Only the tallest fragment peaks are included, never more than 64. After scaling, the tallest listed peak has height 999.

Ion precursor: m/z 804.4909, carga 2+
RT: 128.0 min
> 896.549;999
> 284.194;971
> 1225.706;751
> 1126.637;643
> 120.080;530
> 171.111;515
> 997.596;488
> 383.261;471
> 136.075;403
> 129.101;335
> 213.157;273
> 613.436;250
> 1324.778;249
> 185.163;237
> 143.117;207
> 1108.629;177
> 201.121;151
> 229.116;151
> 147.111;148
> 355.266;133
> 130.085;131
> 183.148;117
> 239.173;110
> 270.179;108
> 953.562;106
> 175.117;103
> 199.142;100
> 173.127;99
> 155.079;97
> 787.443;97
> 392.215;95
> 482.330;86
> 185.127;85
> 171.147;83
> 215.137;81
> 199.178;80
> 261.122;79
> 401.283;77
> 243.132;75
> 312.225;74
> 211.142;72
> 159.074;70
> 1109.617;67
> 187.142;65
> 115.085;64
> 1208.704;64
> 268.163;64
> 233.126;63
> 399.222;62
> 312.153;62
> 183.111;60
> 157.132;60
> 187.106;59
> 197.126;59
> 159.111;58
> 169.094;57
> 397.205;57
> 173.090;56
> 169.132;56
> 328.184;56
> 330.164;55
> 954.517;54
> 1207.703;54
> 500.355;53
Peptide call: AVIVVETPADIVRLL
Reliability: 0.99
Also possible: -
PTMs: none
Chemical formula: C74H130N18O21
Error: +0.9 ppm
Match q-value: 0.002
Measured neutral mass: 1606.967 Da
Peptide ends: one end was not made by the enzyme
Residues whose order the peaks leave open: A1-V2, P8-D10, R13-L15
Peaks accounted for: a_2 = 143.117, int. PA = 169.094, b_2 = 171.111, int. VV-CO = 171.147, int. VI-CO = 185.163, int. VV = 199.142, int. VE-CO = 201.121, int. VI = 213.157, int. VE = 229.116, b_3 = 284.194, int. VET-H2O = 312.153, int. VIV = 312.225, int. VVE = 328.184, int. VET = 330.164, a_4 = 355.266, b_4 = 383.261, int. PADI = 397.205, int. ADIV = 399.222, y_3 = 401.283, b_5 = 482.330, y_4 = 500.355, y_5 = 613.436, y_8 = 896.549, y_9 = 997.596, y_10-NH3 = 1109.617, y_10 = 1126.637, y_11 = 1225.706, y_12 = 1324.778

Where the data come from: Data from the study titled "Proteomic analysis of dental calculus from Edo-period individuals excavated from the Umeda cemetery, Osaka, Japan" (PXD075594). Calculus (<10 mg) decalcified with EDTA (Tryps-IN protocol); EDTA supernatant and washed pellet fractions digested with trypsin and Lys-C, C18 StageTip cleanup; LC-MS/MS on Orbitrap Q Exactive Plus. Conditions of this sample: organism: Homo sapiens; material: dental calculus (archaeological). Enzymatic digestion was performed using trypsin. Acquired on Q Exactive Plus with HCD.